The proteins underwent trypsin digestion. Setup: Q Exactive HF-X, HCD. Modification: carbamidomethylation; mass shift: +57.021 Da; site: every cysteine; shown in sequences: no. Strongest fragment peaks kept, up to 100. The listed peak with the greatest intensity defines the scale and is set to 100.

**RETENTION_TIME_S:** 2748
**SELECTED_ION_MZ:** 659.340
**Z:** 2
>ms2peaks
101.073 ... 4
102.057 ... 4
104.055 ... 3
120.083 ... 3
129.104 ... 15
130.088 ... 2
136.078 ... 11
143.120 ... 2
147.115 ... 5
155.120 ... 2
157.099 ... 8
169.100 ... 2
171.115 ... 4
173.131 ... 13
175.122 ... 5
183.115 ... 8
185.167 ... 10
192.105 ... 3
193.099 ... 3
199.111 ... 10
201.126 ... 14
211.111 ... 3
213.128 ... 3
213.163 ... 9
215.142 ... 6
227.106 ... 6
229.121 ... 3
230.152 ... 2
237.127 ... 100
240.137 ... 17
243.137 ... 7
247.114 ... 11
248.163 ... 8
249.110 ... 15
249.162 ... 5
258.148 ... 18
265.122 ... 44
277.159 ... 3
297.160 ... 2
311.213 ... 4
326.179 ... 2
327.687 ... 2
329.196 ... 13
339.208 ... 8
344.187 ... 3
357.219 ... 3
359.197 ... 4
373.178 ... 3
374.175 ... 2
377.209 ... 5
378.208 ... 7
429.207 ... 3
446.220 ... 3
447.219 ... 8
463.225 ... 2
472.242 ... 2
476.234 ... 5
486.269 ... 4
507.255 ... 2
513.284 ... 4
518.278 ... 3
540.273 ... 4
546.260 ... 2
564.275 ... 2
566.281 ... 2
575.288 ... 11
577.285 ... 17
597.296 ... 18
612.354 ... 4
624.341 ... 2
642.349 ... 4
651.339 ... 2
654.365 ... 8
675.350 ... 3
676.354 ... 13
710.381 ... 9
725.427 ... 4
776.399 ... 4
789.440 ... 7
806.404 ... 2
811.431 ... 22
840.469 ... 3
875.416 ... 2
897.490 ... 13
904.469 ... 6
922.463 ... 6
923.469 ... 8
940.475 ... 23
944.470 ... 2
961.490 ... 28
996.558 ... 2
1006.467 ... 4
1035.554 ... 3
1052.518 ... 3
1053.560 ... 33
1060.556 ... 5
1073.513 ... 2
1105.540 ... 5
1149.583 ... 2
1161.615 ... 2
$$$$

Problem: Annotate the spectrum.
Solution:
m/z 147.12: y1 +K
m/z 248.16: y2 +T
m/z 377.21: y3 +E
m/z 540.27: y4 +Y
m/z 597.30: y5 +G
m/z 710.38: y6 +L
m/z 811.43: y7 +T
m/z 940.48: y8 +E
m/z 1053.56: y9 +L
m/z 265.12: b2 +TY
m/z 378.21: b3 +L
m/z 507.26: b4 +E
m/z 129.10: y1-H2O
m/z 130.09: y1-NH3
m/z 230.15: y2-H2O
m/z 359.20: y3-H2O
m/z 922.46: y8-H2O
m/z 1035.55: y9-H2O
m/z 518.28: y9-H2O^2+
m/z 247.11: b2-H2O
m/z 923.47: b8-H2O
m/z 237.13: a2
m/z 143.12: int LG-CO
m/z 171.12: int LG
m/z 215.14: int TL
m/z 243.14: int LE
m/z 249.16: int YL-CO
m/z 277.16: int YL
m/z 344.19: int LET
m/z 463.23: int LGYE
m/z 102.06: imm E
m/z 136.08: imm Y

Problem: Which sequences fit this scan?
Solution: TYLETLGYETK - very high
Probably mixed in: GVTVGDLVTM[+15.9949]PGR (2+, m/z 659.35): b2 157.10, y1 175.12, b3 258.15, y3 329.20, b4 357.22, y4 476.23, y5 577.29, y6 676.35, y7 789.44, y8 904.47, y9 961.49, y10 1060.56, y11 1161.62